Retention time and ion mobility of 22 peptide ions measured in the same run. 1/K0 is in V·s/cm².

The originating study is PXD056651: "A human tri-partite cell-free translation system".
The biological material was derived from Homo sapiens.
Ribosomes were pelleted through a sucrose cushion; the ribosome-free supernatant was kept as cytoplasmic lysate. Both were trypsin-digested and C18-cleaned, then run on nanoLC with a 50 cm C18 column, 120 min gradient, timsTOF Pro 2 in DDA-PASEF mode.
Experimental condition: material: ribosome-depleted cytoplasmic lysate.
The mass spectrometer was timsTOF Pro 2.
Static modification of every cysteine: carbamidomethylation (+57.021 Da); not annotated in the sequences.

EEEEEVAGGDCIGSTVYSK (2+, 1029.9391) RT 49.3 min; 1/K0 = 1.140
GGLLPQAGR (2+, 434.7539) RT 53.9 min; 1/K0 = 0.770
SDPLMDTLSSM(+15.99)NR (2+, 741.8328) RT 60.8 min; 1/K0 = 0.981
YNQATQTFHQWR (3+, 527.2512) RT 35.9 min; 1/K0 = 0.794
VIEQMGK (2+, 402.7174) RT 16.9 min; 1/K0 = 0.726
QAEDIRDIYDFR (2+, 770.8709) RT 62.7 min; 1/K0 = 1.044
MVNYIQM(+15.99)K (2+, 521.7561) RT 34.0 min; 1/K0 = 0.847
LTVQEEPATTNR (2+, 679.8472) RT 28.6 min; 1/K0 = 0.934
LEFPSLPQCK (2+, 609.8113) RT 72.0 min; 1/K0 = 0.894
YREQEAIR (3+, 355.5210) RT 12.6 min; 1/K0 = 0.720
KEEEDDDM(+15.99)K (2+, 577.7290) RT 0.5 min; 1/K0 = 0.851
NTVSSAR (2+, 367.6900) RT 8.3 min; 1/K0 = 0.714
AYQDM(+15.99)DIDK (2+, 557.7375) RT 17.5 min; 1/K0 = 0.874
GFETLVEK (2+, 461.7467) RT 49.2 min; 1/K0 = 0.803
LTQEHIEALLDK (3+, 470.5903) RT 56.0 min; 1/K0 = 0.748
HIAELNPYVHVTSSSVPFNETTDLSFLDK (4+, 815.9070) RT 93.0 min; 1/K0 = 1.017
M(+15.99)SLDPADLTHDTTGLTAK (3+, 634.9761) RT 64.8 min; 1/K0 = 0.929
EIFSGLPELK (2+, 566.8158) RT 81.6 min; 1/K0 = 0.875
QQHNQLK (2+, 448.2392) RT 2.5 min; 1/K0 = 0.770
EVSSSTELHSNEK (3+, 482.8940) RT 11.7 min; 1/K0 = 0.790
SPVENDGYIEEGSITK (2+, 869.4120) RT 49.5 min; 1/K0 = 1.053
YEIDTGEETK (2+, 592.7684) RT 27.6 min; 1/K0 = 0.880